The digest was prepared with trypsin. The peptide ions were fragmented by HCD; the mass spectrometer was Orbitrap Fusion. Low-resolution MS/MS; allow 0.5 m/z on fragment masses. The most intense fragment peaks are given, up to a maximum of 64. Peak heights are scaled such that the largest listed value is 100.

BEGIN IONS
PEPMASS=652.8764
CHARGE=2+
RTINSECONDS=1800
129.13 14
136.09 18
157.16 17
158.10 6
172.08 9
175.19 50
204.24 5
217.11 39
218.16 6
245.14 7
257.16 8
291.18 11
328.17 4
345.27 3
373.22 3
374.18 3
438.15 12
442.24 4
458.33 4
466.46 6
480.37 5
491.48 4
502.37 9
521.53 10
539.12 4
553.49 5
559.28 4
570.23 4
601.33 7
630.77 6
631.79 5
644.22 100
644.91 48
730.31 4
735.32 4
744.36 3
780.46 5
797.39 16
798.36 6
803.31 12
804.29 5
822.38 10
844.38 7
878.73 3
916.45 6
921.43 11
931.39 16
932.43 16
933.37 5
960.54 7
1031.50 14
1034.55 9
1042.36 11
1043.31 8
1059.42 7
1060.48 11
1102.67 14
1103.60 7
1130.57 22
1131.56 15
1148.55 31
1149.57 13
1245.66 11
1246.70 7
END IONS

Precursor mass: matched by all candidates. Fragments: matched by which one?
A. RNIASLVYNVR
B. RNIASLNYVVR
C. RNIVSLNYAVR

The answer is RNIVSLNYAVR, option C. Totals of matched b and y ions: 7 for A, 10 for B and 13 for C.

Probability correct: 0.99
Assigned peaks:
129.13,a1
136.09,imm(Y)
175.19,y1
257.16,y2-NH3
328.17,y3-NH3
345.27,y3
570.23,b5
644.22,parent-H2O 2+
735.32,y6
780.46,b7-NH3
797.39,b7
798.36,b7 M+1
822.38,y7
921.43,y8
960.54,b8
1031.50,b9
1034.55,y9
1130.57,b10
1148.55,y10
1149.57,y10 M+1